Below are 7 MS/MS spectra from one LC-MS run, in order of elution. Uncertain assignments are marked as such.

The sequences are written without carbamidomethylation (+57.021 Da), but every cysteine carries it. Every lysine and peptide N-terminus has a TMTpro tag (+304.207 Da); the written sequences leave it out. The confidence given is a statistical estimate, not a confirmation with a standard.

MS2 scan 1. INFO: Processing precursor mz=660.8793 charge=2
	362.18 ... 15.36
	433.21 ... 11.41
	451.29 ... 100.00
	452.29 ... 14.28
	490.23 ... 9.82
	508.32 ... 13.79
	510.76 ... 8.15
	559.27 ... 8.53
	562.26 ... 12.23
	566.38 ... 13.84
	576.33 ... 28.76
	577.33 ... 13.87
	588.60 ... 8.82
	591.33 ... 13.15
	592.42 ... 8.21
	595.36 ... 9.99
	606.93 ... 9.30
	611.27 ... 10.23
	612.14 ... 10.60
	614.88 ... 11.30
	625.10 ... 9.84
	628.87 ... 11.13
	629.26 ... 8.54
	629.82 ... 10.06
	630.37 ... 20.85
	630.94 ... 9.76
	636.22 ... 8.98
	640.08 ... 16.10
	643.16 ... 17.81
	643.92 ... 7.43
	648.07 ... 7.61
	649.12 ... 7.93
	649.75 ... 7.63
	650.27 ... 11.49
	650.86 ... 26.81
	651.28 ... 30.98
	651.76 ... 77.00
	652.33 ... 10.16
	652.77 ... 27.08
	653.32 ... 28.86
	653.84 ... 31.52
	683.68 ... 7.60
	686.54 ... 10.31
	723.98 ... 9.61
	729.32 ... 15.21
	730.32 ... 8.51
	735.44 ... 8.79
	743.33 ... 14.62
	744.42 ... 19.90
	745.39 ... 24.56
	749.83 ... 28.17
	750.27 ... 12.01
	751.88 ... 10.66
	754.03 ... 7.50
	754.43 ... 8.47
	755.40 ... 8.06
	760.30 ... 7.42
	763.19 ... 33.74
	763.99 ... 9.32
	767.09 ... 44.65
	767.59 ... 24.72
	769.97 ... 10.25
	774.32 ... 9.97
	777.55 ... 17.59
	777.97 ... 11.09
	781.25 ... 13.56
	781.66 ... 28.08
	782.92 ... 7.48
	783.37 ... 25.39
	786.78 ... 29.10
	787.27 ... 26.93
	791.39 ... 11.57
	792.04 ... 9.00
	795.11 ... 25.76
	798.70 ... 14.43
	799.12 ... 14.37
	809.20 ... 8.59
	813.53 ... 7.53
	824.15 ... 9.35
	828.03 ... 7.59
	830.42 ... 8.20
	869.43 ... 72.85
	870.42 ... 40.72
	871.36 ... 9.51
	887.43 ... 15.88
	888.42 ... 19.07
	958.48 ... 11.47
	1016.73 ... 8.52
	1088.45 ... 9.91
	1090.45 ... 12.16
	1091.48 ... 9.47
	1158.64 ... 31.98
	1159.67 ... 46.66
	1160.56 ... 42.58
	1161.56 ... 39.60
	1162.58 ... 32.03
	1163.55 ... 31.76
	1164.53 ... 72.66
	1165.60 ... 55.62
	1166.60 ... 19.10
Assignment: GAGTYDK isolated at M+1 (0.99)
Backbone bonds with an ion: 6 of 6 | Species: Macaca mulatta
Labelled peaks:
b(1)+: 362.18
b(2)+: 433.21
y(1)+: 451.29
y(1)+ iso1: 452.29
b(3)+: 490.23
y(2)+: 566.38
b(4)+: 591.33
parent-H2O++: 651.76
y(3)+: 729.32
y(3)+ iso1: 730.32
b(5)+: 754.43
y(4)-NH3+: 813.53
y(4)+: 830.42
b(6)+: 869.43
b(6)+ iso1: 870.42
y(5)+: 887.43
y(6)+: 958.48

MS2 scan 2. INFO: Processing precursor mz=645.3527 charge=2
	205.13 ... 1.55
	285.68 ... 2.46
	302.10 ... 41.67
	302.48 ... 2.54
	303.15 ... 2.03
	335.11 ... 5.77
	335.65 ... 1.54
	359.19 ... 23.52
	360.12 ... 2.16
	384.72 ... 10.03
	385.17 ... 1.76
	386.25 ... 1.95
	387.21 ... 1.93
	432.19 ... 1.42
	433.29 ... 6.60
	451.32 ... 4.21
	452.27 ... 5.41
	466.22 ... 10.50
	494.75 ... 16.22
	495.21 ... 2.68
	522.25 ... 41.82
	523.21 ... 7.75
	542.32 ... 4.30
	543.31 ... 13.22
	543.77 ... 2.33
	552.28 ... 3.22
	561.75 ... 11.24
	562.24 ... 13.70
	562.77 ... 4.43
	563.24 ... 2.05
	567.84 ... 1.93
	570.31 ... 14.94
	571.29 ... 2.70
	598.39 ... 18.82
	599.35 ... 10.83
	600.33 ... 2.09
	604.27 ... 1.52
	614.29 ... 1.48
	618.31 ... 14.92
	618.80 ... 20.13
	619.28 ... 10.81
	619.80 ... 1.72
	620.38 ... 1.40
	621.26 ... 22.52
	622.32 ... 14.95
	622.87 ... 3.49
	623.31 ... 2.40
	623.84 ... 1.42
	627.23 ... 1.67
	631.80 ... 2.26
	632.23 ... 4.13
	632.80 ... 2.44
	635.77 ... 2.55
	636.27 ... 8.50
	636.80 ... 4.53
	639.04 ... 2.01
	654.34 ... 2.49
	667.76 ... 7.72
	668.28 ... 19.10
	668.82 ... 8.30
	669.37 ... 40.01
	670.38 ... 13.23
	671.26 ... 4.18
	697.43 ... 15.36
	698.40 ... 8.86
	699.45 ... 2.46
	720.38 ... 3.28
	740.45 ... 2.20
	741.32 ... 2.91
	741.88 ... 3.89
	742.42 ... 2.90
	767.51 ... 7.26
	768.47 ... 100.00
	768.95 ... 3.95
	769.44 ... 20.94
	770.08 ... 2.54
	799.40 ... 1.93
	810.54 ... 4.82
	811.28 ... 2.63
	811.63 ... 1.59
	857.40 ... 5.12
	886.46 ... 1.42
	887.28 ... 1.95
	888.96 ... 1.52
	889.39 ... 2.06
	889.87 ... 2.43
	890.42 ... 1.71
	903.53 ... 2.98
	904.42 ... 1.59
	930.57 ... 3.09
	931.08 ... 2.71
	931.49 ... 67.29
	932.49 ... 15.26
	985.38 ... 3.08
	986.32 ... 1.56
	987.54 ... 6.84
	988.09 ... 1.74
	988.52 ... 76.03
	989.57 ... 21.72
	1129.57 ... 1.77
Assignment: QHVVYGPW (0.99)
Backbone bonds with an ion: 7 of 7 | Species: Macaca mulatta | Cleavage: one end was not made by the enzyme
Labelled peaks:
y(2)+: 302.10
y(3)+: 359.19
y(3)+ iso1: 360.12
b(4)++: 384.72
b(1)+: 433.29
b(5)++: 466.22
b(6)++: 494.75
y(4)+: 522.25
y(4)+ iso1: 523.21
a(2)+: 542.32
b(7)++: 543.31
b(2)-H2O+: 552.28
b(2)+: 570.31
b(2)+ iso1: 571.29
y(5)+: 621.26
parent-H2O++: 636.27
b(3)+: 669.37
b(3)+ iso1: 670.38
y(6)+: 720.38
a(4)+: 740.45
b(4)+: 768.47
y(7)+: 857.40
a(5)+: 903.53
b(5)+: 931.49
b(5)+ iso1: 932.49
b(6)+: 988.52
b(6)+ iso1: 989.57

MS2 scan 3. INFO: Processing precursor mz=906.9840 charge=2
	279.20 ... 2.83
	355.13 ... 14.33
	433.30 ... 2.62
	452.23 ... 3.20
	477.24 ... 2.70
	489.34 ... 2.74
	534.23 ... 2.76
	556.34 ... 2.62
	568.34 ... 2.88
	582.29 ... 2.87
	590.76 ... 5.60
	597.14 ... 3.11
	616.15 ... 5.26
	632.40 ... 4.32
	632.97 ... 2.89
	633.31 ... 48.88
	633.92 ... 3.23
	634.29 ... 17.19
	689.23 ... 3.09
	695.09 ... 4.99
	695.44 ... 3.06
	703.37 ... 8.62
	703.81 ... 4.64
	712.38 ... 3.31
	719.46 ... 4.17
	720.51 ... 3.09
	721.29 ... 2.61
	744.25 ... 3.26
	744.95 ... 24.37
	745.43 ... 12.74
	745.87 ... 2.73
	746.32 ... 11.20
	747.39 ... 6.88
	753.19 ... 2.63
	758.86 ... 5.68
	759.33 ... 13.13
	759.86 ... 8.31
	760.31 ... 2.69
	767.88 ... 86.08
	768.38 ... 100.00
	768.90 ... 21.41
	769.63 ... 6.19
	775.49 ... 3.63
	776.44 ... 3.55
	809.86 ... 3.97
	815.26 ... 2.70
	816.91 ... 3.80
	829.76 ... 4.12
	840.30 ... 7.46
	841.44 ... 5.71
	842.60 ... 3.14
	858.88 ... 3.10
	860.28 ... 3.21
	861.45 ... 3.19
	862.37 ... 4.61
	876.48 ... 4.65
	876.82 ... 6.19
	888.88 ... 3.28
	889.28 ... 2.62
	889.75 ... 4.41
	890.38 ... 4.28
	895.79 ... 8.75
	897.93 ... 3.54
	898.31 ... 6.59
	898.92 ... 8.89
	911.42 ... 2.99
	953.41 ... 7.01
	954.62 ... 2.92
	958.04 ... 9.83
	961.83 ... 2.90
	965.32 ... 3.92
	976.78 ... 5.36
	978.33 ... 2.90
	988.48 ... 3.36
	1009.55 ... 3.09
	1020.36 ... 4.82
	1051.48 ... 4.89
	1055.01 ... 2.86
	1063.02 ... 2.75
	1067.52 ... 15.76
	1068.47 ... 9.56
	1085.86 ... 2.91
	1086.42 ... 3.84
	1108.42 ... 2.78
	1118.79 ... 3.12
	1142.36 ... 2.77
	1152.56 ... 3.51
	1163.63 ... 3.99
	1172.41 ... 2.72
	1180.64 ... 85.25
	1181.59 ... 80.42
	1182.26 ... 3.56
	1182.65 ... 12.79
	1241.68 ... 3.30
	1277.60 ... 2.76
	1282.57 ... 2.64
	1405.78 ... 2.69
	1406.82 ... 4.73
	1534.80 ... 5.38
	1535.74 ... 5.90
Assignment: NHNGLLNLPQEPY (0.99)
Backbone bonds with an ion: 7 of 12 | Cleavage: one end was not made by the enzyme
Labelled peaks:
y(2)+: 279.20
b(2)+: 556.34
y(5)+: 633.31
b(10)++: 703.37
y(6)+: 746.32
y(6)+ iso1: 747.39
b(11)-NH3++ or b(11)-H2O++: 759.33
b(11)++: 768.38
y(7)+: 860.28
parent-NH3++: 898.92
b(6)+: 953.41
b(7)+: 1067.52
b(8)-NH3+: 1163.63
b(8)+: 1180.64
b(8)+ iso1: 1181.59
b(9)+: 1277.60
b(10)+: 1405.78
b(11)+: 1534.80
b(11)+ iso1: 1535.74

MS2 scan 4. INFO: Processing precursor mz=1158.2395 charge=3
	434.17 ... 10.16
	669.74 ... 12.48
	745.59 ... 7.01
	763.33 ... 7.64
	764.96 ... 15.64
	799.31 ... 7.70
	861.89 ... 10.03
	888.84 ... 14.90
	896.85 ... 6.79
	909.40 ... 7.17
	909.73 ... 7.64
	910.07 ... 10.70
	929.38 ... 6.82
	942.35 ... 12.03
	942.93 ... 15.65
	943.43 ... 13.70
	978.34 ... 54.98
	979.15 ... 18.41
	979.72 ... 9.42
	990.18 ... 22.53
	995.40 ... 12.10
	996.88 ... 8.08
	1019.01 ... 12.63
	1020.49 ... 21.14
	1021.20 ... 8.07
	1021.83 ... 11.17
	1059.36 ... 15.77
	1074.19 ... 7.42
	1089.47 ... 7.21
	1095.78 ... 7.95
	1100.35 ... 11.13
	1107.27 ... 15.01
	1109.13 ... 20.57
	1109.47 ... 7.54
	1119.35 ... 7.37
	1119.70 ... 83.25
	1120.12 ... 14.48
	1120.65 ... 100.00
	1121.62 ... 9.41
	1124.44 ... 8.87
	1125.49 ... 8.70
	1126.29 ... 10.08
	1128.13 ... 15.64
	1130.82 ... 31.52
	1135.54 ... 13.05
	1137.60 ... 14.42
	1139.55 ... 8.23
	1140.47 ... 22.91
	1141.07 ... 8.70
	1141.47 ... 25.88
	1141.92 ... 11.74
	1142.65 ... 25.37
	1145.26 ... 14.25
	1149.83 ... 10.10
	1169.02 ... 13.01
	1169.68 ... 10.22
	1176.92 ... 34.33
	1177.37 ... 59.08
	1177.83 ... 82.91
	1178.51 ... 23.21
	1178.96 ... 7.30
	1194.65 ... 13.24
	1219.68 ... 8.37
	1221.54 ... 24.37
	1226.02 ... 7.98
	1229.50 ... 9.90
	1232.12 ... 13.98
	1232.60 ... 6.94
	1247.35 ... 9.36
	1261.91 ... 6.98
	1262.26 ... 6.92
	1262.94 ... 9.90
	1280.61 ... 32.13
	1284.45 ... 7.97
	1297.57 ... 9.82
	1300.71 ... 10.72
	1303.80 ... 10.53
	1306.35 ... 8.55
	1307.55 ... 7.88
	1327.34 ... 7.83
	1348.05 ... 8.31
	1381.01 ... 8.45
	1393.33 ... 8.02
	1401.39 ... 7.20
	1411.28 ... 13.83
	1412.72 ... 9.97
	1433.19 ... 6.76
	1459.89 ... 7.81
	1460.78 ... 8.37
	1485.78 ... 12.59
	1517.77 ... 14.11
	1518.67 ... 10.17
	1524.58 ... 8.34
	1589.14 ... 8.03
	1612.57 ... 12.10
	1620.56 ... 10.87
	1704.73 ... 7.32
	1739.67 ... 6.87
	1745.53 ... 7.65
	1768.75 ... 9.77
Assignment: ESELCSSSIYHQN(deam)DPWDPPVVFEK (0.30) or ESELCSSSIYHQ(deam)NDPWDPPVVFEK (0.25) or ESELCSSSIYHQNDPWDPPVVFEK isolated at M+1 (0.05) or anything else (0.40)
Labelled peaks (first sequence):
b(1)+: 434.17
b(4)+: 763.33
b(11)++: 799.31
y(13)-H2O++: 929.38
b(14)++: 978.34
y(7)+: 1119.70
b(16)++: 1120.12
y(16)++: 1145.26
b(17)++: 1177.83
b(18)++: 1226.02
y(18)++: 1232.12
b(9)+: 1297.57
b(10)+: 1460.78
y(10)+: 1517.77
y(10)+ iso1: 1518.67

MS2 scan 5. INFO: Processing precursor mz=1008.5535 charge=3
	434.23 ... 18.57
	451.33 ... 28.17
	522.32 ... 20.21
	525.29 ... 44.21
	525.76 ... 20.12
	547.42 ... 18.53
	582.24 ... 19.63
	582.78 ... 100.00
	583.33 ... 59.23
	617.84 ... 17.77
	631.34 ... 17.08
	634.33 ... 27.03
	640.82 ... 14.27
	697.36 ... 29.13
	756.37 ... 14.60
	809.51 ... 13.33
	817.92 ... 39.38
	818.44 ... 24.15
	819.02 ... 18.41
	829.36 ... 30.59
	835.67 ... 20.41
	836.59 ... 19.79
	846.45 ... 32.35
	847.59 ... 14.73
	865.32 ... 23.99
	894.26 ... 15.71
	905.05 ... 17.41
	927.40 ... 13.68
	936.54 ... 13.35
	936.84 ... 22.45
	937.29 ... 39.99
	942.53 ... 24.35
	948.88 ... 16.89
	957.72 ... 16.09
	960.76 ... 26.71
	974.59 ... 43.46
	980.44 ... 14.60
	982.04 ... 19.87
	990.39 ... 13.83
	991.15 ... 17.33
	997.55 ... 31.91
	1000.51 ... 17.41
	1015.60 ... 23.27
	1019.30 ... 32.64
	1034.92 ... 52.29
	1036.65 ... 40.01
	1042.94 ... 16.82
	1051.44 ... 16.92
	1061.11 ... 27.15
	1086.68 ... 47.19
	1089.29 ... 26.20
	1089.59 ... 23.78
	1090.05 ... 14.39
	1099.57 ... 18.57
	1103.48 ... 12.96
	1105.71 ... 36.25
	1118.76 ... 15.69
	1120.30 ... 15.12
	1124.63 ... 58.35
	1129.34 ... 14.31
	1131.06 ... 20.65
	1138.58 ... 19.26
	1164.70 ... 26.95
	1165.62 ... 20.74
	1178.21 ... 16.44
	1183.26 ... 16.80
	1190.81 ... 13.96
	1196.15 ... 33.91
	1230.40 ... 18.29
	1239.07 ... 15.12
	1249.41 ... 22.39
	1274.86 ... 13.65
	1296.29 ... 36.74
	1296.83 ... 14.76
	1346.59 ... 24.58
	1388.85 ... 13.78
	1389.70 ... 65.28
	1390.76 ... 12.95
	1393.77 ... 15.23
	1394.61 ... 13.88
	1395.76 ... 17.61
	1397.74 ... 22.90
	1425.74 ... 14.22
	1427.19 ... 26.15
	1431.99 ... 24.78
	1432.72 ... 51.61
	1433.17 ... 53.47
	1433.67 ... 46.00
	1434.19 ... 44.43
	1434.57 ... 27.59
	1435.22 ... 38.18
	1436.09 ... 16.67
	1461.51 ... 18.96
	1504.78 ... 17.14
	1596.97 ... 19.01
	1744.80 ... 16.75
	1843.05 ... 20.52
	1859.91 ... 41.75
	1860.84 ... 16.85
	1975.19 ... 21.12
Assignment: EISPDTTLLDLQNN(deam)DISELRK (0.95)
Backbone bonds with an ion: 11 of 20
Labelled peaks:
b(1)+: 434.23
y(1)+: 451.33
b(2)+: 547.42
y(7)++: 582.78
b(3)+: 634.33
y(9)++: 697.36
y(11)++: 817.92
b(5)+: 846.45
b(5)+ iso1: 847.59
y(5)+: 936.54
y(16)++: 1089.59
y(7)+: 1164.70
y(7)+ iso1: 1165.62
y(19)++: 1239.07
b(9)+: 1274.86
b(10)+: 1389.70
b(10)+ iso1: 1390.76
y(9)+: 1393.77
y(9)+ iso1: 1394.61
b(13)+: 1744.80
b(14)+: 1859.91
b(14)+ iso1: 1860.84

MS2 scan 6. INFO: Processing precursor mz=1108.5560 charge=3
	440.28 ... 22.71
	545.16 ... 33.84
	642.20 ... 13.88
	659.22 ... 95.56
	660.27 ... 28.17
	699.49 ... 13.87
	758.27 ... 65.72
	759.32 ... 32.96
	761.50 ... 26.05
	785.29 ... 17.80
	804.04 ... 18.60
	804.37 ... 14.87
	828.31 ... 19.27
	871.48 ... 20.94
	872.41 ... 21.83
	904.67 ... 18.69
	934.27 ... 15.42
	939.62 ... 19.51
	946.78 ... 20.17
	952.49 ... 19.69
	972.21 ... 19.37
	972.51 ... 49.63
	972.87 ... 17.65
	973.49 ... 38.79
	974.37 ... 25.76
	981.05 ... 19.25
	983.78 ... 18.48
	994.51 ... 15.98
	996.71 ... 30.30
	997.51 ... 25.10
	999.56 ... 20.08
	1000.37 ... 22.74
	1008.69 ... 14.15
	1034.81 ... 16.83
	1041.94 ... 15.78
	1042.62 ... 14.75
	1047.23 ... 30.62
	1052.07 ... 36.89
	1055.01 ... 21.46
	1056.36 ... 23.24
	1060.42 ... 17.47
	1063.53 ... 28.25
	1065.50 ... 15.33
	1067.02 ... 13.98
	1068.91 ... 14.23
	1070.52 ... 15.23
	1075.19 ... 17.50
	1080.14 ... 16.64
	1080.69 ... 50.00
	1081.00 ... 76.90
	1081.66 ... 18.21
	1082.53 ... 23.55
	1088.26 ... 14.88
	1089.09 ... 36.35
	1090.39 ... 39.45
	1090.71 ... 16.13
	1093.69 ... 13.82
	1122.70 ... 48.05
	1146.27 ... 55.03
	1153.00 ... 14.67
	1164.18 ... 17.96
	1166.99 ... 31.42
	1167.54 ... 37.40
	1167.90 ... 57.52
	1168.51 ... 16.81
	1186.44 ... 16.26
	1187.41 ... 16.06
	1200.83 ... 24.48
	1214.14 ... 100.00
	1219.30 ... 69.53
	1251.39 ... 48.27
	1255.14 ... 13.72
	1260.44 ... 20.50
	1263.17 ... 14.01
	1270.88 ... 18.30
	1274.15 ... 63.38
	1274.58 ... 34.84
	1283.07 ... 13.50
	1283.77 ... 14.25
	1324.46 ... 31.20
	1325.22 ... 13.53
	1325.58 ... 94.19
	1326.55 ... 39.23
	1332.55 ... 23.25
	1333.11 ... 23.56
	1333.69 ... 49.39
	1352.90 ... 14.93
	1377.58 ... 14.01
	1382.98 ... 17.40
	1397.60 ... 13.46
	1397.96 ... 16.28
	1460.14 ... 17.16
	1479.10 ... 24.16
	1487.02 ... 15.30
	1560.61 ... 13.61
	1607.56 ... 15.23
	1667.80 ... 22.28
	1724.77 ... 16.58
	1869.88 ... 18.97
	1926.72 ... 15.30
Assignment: EDCTSVTDLPNAFDGPITITIVNPDGTR isolated at M+1 (0.90)
Backbone bonds with an ion: 11 of 27 | Species: Macaca mulatta
Labelled peaks:
y(5)+: 545.16
y(6)-NH3+: 642.20
y(6)+: 659.22
y(6)+ iso1: 660.27
y(7)+: 758.27
y(7)+ iso1: 759.32
y(8)+: 871.48
y(9)+: 972.51
y(19)++: 999.56
b(17)++: 1068.91
y(22)++: 1164.18
b(19)-H2O++: 1166.99
y(11)+: 1186.44
b(21)-H2O++: 1274.15
b(21)++: 1283.07
b(9)+: 1325.58
b(9)+ iso1: 1326.55
b(22)++: 1333.11
b(12)+: 1607.56
b(14)+: 1869.88
b(15)+: 1926.72

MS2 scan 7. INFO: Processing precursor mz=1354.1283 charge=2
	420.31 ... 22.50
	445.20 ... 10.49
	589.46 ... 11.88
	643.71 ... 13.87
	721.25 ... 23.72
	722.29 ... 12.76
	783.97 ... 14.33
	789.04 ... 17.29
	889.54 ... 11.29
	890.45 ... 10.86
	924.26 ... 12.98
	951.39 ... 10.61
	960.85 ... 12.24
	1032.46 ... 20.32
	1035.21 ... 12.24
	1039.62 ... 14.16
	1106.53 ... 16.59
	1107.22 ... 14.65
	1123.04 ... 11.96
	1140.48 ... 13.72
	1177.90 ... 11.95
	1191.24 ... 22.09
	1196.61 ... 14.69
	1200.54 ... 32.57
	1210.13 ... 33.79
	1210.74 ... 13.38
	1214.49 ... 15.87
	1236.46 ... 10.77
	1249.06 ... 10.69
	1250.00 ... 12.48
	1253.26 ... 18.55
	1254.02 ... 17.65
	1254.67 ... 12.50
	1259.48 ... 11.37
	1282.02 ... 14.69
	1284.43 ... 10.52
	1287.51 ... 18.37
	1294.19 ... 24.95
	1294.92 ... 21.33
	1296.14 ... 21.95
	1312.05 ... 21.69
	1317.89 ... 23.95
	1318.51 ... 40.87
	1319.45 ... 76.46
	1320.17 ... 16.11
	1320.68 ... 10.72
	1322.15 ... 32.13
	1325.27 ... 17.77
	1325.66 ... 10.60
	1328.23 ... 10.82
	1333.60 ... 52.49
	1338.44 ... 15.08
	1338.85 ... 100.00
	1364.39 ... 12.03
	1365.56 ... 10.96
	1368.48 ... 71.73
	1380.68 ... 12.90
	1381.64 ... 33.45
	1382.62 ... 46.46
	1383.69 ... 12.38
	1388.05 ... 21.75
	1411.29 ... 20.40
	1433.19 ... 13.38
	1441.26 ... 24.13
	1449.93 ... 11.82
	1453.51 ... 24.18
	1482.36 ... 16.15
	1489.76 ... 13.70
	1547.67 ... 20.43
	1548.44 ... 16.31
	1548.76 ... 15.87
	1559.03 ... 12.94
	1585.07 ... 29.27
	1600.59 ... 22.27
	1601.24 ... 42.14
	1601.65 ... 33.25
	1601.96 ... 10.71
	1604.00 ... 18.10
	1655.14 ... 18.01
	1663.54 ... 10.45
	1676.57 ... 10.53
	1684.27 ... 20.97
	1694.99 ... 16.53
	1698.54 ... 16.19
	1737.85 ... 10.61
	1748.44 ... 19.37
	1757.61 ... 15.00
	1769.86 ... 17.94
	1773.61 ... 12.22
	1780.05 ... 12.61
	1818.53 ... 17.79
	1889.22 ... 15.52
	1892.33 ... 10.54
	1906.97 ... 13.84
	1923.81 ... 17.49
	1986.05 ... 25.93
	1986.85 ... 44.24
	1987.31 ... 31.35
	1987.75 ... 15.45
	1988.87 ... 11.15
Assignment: DEGDFYYMGAFFGGSVQEVQR isolated at M+1 (0.50) or anything else (0.50)
Labelled peaks:
b(1)+: 420.31
b(4)+: 721.25
b(4)+ iso1: 722.29
y(10)+: 1106.53
b(8)+: 1325.66
b(9)-H2O+: 1364.39
b(9)-H2O+ iso1: 1365.56
y(13)+: 1381.64
b(9)+: 1382.62
b(9)+ iso1: 1383.69
b(10)+: 1453.51
b(11)+: 1600.59
y(17)+: 1986.05

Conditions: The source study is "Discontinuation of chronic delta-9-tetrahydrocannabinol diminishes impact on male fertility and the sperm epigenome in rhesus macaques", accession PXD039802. The sample derives from Macaca mulatta. Conditions of this sample: run type: fraction series; material: seminal fluid; mixed conditions: pre-THC, moderate THC, heavy THC and post-discontinuation samples plus pooled reference. Enzyme used for proteolysis: trypsin. Instrument = Orbitrap Fusion. Expect fragment mass errors of up to 0.5 m/z.